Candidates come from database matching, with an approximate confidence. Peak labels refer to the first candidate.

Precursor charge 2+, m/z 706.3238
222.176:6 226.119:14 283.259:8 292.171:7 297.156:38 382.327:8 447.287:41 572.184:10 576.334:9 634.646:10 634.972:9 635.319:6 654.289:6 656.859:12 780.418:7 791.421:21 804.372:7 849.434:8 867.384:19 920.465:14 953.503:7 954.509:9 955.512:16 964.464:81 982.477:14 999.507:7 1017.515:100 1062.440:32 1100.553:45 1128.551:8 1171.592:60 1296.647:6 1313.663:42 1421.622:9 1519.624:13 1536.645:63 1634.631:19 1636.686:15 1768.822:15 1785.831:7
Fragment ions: 222.176 -> y2+ +AK(+4.03), 447.287 -> y4+ +PQ, 576.334 -> y5+ +E, 791.421 -> y7+ +SQ, 920.465 -> y8+ +E, 1017.515 -> y9+ +P, 999.507 -> y9-H2O+, 1100.553 -> y10-H3PO4+, 1171.592 -> y11-H3PO4+, 297.156 -> b4-H3PO4+, 867.384 -> b9-H3PO4+, 226.119 -> int. PQ
Proposed sequence: AAAT(+79.97)PESQEPQAK(+4.03) (99%)
Elemental formula: C55H87[2H]4N16O25P
Calculated mass: 1410.6330 Da
Mass error: +0.0 ppm
Matched intensity: 45%
Backbone bonds with an ion: 6 of 12
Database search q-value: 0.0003
Taxon: Homo sapiens
Order taken from the database: A1-T4, S7-Q8, P10-Q11, A12-K13

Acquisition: Origin (species): Homo sapiens. Protease used: trypsin. Mass spectrometer used: Q Exactive HF-X. Note that fragments of known charge are reported as if singly charged.